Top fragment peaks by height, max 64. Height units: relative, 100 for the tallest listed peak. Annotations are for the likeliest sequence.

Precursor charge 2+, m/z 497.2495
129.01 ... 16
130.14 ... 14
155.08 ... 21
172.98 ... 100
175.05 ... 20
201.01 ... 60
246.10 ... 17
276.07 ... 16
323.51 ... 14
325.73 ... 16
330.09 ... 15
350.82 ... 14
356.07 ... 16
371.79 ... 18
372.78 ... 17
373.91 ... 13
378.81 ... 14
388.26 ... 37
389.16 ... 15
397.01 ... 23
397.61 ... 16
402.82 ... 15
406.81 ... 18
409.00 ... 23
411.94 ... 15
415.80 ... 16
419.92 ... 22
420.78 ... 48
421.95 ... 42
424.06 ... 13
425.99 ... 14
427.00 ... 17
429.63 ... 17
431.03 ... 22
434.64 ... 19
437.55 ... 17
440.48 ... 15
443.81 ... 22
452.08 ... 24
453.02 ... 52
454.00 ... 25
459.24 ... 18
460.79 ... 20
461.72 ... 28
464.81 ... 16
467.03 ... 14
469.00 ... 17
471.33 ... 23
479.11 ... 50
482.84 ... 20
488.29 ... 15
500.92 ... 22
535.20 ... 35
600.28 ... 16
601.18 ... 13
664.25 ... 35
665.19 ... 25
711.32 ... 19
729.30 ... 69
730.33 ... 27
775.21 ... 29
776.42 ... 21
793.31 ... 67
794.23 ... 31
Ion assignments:
| m/z | ion |
|---|---|
| 535.20 | y4 |
| 664.25 | y5 +E |
| 793.31 | y6 +E |
| 461.72 | y7++ +E |
| 201.01 | b2 +AE |
| 330.09 | b3 +E |
| 129.01 | y1-H2O |
| 172.98 | a2 |
| 488.29 | precursor-H2O++ |
| 794.23 | y6 isotope |
Peptide: AEEEIM(+15.99)KK (99%)
Formula: C41H72N10O16S | Mass error: -0.4 ppm | Share of listed intensity explained: 25% | Stretches of unproven order: I5-K8

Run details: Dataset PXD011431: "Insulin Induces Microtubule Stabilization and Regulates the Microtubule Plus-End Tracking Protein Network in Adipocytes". The study covers Rattus norvegicus and Mus musculus. The study asks how insulin regulates microtubules and the plus-end tracking protein network, centred on CLASP2 and G2L1, in 3T3-L1 adipocytes. Targeted phosphoproteomics of immunoprecipitated proteins in insulin-treated versus untreated cells, and G2L1 interactome studies, were done by gel-based LC-MS. MS2 resolution: low (0.5 m/z tolerance).